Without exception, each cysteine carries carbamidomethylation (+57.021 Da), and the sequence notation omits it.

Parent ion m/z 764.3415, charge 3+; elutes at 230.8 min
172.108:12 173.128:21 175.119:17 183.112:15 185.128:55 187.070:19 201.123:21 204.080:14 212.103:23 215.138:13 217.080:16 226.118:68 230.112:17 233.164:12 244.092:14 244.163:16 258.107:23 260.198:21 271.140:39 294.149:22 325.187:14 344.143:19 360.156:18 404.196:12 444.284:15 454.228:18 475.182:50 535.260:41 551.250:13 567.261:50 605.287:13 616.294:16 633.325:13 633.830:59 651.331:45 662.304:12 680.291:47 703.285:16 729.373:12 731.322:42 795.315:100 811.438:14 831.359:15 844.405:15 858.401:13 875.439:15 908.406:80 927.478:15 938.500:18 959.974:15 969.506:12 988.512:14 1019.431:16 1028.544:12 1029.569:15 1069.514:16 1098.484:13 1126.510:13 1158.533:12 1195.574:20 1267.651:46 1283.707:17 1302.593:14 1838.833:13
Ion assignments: 271.140 is b3; 294.149 is y2; 344.143 is int. DDI; 360.156 is int. PFD; 404.196 is y3-H2O; 454.228 is int. PQID; 475.182 is int. PFDD; 535.260 is y9-CH4SO²⁺; 551.250 is y4; 567.261 is y9²⁺; 616.294 is y5-CH4SO; 680.291 is y5; 731.322 is y19³⁺; 795.315 is y6; 831.359 is y14²⁺; 844.405 is y7-CH4SO; 858.401 is b8; 908.406 is y7; 1019.431 is y8-NH3; 1069.514 is y9-CH4SO
Best candidate: VGNPFDDIDQGPQIDEEQM[Oxidation]K
Est. probability: 90%
Modified residues: oxidation on M19
Calculated monoisotopic mass: 2290.0060 Da
Mass error: -1.4 ppm
Matched intensity: 42%
Cleavages seen: 10 of 19
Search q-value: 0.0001

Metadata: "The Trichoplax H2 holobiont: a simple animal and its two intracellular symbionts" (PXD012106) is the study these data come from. The sample is from Trichoplax sp. H2. Conditions of this sample: material: whole animals. Digestion: trypsin. Acquisition: HCD on Q Exactive.